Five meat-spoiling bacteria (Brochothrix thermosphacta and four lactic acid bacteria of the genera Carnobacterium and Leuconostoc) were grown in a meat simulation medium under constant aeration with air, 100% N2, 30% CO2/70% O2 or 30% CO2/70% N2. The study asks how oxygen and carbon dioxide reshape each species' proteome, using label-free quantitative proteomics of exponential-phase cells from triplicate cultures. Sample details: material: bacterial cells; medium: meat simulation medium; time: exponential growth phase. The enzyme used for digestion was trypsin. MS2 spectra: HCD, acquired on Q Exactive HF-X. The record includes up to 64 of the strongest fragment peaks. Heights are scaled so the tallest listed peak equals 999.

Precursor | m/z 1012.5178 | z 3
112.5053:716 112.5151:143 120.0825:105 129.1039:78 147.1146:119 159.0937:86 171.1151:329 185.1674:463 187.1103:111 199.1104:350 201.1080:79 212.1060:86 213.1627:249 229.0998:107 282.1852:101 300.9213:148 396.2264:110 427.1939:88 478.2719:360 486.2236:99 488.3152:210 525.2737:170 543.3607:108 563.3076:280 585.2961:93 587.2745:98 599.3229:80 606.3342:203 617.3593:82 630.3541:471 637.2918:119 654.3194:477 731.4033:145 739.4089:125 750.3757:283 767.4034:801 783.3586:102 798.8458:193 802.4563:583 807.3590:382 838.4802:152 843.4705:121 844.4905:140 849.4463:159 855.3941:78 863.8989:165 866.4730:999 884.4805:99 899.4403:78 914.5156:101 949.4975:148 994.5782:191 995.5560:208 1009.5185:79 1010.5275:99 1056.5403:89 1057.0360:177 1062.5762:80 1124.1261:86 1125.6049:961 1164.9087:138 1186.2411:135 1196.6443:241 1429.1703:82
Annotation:
- y1, 147.11
- y6, 630.35
- y9, 843.47
- y12, 1125.60
- y12(2+), 563.31
- y13, 1196.64
- b14(2+), 807.36
- b15(2+), 863.90
- y1-H2O, 129.10
- b14-NH3(2+), 798.85
- b15-NH3(2+), 855.39
- internal LAP, 282.19
- internal LAPN, 396.23
- imm F, 120.08
- imm W, 159.09
Best hit: NNGGGHVNHTFFW[Oxidation]EILAPNAGGVPTGEVK
Reliability: 30%
Other possibilities: NNGGGHVNH[Oxidation]TFFWEILAPNAGGVPTGEVK [5%]; NNGGGH[Oxidation]VNHTFFWEILAPNAGGVPTGEVK [5%]
Positional isomers that this scan does not fully resolve.
Measured neutral mass: 3034.532 Da